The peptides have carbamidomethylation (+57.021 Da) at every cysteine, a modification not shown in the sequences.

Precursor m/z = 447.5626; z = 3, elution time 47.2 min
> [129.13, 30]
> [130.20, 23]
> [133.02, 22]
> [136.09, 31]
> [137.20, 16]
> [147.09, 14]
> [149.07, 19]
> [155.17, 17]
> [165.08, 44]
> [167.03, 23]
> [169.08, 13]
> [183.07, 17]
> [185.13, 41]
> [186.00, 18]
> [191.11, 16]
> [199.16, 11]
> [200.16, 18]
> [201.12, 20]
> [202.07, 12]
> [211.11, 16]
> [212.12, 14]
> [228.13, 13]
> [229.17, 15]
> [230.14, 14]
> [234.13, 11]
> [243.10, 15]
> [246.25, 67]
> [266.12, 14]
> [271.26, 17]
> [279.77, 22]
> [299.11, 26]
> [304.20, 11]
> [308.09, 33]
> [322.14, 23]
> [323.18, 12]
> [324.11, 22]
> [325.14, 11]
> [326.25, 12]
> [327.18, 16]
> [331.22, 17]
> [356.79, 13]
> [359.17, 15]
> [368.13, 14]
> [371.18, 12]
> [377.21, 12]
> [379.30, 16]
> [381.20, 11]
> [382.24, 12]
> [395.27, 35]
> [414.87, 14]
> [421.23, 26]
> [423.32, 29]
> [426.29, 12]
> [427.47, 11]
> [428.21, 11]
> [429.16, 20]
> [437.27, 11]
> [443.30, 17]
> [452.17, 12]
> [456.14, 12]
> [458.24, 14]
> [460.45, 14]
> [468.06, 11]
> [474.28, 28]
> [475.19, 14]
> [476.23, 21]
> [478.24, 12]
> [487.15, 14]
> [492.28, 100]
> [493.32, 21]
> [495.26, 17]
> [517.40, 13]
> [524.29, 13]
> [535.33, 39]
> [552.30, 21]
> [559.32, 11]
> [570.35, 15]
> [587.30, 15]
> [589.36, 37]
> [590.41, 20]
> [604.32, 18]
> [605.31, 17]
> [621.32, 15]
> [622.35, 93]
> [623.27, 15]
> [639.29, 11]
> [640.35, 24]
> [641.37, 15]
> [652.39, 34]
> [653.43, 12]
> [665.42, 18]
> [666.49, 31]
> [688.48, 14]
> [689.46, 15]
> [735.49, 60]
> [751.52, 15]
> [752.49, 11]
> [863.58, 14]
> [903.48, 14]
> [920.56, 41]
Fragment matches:
y_1 185.13
y_6(3+) 246.25
b_2 308.09
y_2 322.14
y_3 or b_3 421.23
b_4 478.24
y_9(2+) or y_4-H2O 517.40
y_4 535.33
y_5 622.35
y_5 isotope 623.27
y_6 735.49
y_7 863.58
y_8 920.56
Sequences that fit: {"FCLGQLSNVHR(+10.01)": 0.99}
Modified residues: a heavy SILAC label on R11
Formula: C51[13C]6H91N15[15N]4O16S
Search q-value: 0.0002
Protein match: Mothers against decapentaplegic homolog 4 (SMAD4, Q13485)
Position in protein: 362-372
Precursor neutral mass: 1339.666 Da

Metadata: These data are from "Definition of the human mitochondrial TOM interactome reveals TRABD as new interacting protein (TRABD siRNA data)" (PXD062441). Species sampled: Homo sapiens. Sample details: strain: HEK293 Flp-In T-REx; material: whole cell lysate; medium: SILAC DMEM high glucose with 10% dialyzed FBS; time: 72 h after siRNA transfection; silac mix: TRABD siRNA versus non-targeting siRNA. The peptides result from digestion with trypsin. For these measurements the instrument was Orbitrap Ascend and fragmentation was done by HCD. MS2 resolution: low (0.5 m/z tolerance).